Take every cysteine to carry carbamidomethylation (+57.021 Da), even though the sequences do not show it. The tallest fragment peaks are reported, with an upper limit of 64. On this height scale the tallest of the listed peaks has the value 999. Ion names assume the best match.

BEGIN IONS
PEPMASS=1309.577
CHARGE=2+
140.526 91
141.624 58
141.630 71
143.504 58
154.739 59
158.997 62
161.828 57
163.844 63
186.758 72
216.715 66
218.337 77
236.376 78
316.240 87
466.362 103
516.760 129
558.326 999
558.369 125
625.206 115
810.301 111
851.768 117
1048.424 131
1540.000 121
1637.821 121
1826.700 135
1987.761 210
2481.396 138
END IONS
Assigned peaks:
  558.326 y5
Interpretation: ALSQAAVEEEEEEEEEEEPVQSK
Probability: 60%
Alternative assignments: none
Observed mass: 2617.139 Da

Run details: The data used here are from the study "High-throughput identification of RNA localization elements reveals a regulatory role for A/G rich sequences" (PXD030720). The sample was sourced from Mus musculus. Experimental condition: material: RNA pull-down eluate from differentiated neuronal cell lysate; extract: desthiobiotinylated RNA affinity purification. Enzyme used for proteolysis: trypsin. Instrument: Q Exactive HF. Peaks come from MaxQuant's processed lists, in which most multiply charged fragments are given as 1+.